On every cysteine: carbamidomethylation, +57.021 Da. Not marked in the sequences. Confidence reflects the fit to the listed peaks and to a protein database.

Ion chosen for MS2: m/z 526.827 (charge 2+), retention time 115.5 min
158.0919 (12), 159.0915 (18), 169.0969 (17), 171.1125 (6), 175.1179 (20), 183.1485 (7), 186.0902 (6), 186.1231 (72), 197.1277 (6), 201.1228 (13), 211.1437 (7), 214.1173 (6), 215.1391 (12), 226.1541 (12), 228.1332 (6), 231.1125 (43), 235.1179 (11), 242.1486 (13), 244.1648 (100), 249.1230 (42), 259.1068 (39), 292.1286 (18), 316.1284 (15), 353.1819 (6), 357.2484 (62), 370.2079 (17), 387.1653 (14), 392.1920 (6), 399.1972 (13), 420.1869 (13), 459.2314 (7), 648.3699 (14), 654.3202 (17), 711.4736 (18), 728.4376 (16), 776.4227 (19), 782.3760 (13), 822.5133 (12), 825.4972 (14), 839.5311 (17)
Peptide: NVQLQIPLK (prob. 0.90)
Matched intensity: 29%; Bonds covered: 3 of 8; Source protein: Penicillin-binding protein 1A (mrcA, Q07806); Location: 41-49
Ion assignments:
| m/z | ion |
|---|---|
| 186.1231 | a2 |
| 214.1173 | b2 |
| 357.2484 | y3 |
| 370.2079 | QLQ internal |
| 711.4736 | y6 |
| 776.4227 | b7-NH3 |
| 822.5133 | y7-NH3 |
| 839.5311 | y7 |

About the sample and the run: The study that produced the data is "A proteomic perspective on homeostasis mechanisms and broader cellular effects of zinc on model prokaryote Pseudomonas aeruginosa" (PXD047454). This sample is of Pseudomonas aeruginosa PAO1 origin. Experimental condition: material: cells; medium: M9 minimal medium; time: 16 h (mid-log phase). Cleaved with trypsin. The data come from Q Exactive.